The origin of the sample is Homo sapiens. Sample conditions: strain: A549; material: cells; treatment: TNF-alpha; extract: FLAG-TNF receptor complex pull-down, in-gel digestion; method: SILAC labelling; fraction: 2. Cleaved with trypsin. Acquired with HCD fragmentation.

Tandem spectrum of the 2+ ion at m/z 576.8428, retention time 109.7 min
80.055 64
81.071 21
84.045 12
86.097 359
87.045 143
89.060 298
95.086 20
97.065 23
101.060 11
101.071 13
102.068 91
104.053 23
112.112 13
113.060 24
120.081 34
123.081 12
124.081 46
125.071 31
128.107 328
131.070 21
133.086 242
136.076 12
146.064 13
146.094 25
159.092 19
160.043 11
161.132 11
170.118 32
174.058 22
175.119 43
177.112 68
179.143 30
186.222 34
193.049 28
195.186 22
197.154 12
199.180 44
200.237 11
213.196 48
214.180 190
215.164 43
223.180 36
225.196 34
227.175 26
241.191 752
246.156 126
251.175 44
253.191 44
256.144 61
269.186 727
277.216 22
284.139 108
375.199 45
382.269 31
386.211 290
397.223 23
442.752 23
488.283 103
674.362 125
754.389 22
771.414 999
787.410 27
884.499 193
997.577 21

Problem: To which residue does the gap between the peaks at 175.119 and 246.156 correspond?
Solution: Observed difference: 71.037. Matching residue: alanine (A). Residue mass: 71.037.

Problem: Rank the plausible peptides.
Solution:
1. [Acetyl]-LLLPWLEAR	firm

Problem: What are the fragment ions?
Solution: 771.414 y6, 241.191 a2, 269.186 b2, 86.097 imm(L/I), 128.107 a1, 386.211 y6^2+, 884.499 y7, 246.156 y2, 674.362 y5, 284.139 internal-PW, 488.283 y4, 256.144 internal-PW-CO, 375.199 y3, 199.180 internal-LL-CO, 251.175 b2-H2O, 175.119 y1, 382.269 b3, 227.175 internal-LL, 442.752 y7^2+, 397.223 internal-LPW, 754.389 y6-NH3, 997.577 y8, 159.092 imm(W), 84.045 imm(E-H2O)

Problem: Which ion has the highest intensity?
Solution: The ion at m/z 771.414 is y6, corresponding to the last 6 residues (PWLEAR), charge 1+.